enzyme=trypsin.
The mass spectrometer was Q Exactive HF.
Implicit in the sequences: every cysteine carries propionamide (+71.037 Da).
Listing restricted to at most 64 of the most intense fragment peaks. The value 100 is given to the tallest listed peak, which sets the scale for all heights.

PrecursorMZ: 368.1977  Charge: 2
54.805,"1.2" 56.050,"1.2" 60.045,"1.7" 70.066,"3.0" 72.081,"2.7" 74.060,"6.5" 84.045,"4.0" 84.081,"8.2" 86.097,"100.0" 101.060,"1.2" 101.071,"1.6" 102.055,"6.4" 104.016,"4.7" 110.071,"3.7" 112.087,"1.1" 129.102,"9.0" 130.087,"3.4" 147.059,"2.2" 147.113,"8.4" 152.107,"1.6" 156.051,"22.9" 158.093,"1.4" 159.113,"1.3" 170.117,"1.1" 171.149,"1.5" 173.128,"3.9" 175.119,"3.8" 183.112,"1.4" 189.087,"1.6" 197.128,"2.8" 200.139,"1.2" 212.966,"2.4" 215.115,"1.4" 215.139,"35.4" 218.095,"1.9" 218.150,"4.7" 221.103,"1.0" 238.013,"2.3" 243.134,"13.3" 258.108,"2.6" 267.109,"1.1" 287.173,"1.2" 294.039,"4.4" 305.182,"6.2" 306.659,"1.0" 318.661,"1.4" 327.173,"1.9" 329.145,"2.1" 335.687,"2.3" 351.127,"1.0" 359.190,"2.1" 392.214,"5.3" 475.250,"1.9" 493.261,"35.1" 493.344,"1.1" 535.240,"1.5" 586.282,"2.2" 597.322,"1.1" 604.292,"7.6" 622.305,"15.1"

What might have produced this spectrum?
{"LETSSAK": 0.99}

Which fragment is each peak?
147.113 y1; 218.150 y2; 305.182 y3; 392.214 y4; 493.261 y5; 622.305 y6; 243.134 b2; 129.102 y1-H2O; 130.087 y1-NH3; 200.139 y2-H2O; 287.173 y3-H2O; 475.250 y5-H2O; 604.292 y6-H2O; 215.139 a2; 359.190 prec-H2O++; 189.087 int(TS); 60.045 imm S; 74.060 imm T; 84.045 imm E-H2O; 84.081 imm K-NH3; 86.097 imm L/I; 102.055 imm E